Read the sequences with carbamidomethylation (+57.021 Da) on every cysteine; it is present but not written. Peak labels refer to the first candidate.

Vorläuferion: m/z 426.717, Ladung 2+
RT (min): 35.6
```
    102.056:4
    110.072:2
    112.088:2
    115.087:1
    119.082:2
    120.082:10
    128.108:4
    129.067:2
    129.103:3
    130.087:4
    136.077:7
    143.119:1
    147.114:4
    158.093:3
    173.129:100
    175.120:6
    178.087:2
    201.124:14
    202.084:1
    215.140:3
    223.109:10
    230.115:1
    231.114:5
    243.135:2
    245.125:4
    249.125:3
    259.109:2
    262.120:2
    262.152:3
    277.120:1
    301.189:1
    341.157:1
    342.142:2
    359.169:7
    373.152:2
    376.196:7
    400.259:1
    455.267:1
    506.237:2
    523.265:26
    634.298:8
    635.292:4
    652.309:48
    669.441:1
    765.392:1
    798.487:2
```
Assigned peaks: Imm-E = 102.056, Imm-R-NH3 = 112.088, Imm-F = 120.082, y1-NH3 = 158.093, a2 = 173.129, y1 = 175.120, b2 = 201.124, int. NS = 202.084, int. LE-CO = 215.140, int. LE = 243.135, y2-NH3 = 245.125, int. EF-CO = 249.125, int. EF-H2O = 259.109, int. FN = 262.120, y2 = 262.152, int. EF = 277.120, y3-NH3 = 359.169, y3 = 376.196, y4-NH3 = 506.237, y4 = 523.265, y5-H2O = 634.298, y5 = 652.309, y6 = 765.392
Best match: SLEFNSR
Assignment confidence: 0.95
Alternatives: TVEFNSR (0.05)
The evidence is split between these peptides.
Backbone bonds with an ion: 6 of 6 | Protein match: Ketol-acid reductoisomerase, mitochondrial (ILV5, A0A1D8PPG7) | Location: 360-366 | Order taken from the database: none

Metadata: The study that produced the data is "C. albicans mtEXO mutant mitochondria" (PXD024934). Origin (species): Candida albicans. Conditions of this sample: material: isolated mitochondria; extract: FASP trypsin digest. The enzyme used for digestion was trypsin. Data were collected with HCD fragmentation on LTQ Orbitrap Elite.